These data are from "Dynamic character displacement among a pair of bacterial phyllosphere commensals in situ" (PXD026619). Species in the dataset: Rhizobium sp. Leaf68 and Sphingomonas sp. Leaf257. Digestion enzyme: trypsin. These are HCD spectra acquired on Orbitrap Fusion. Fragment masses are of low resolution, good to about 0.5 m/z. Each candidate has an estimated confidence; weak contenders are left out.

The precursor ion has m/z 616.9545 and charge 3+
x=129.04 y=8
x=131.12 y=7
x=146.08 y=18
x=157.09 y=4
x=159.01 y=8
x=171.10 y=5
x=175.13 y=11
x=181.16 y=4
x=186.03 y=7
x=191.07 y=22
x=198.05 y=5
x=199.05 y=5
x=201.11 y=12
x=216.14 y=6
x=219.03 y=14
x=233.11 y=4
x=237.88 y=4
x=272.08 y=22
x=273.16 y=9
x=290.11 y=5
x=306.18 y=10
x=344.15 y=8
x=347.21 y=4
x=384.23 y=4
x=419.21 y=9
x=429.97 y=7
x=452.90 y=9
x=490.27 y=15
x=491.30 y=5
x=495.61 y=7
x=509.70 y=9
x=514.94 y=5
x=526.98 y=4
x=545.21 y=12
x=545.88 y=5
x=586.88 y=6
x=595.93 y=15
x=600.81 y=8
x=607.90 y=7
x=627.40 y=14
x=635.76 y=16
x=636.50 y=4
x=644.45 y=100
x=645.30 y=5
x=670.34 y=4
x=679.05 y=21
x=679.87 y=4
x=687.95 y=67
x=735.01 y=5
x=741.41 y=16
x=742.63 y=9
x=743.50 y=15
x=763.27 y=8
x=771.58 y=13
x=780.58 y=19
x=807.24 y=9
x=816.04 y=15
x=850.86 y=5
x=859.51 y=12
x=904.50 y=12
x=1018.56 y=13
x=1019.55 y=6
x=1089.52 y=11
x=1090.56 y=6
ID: MSAGQSPTANYNHALMR, 99%
Modified residues: none | Chemical formula: C76H121N25O25S2 | Share of listed intensity explained: 67% | Backbone bonds with an ion: 16 of 16 | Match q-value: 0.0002
Ions assigned:
175.13 → y1
306.18 → y2
419.21 → y3
490.27 → y4
627.40 → y5
741.41 → y6
904.50 → y7
1018.56 → y8
509.70 → y8²⁺
1089.52 → y9
595.93 → y10²⁺
644.45 → y11²⁺
687.95 → y12²⁺
780.58 → y14²⁺
816.04 → y15²⁺
859.51 → y16²⁺
219.03 → b2
290.11 → b3
347.21 → b4
157.09 → y1-H2O
586.88 → y10-H2O²⁺
679.05 → y12-H2O²⁺
771.58 → y14-H2O²⁺
201.11 → b2-H2O
272.08 → b3-H2O
191.07 → a2
545.21 → b6-NH3 or y9²⁺
491.30 → y4 13C
1019.55 → y8 13C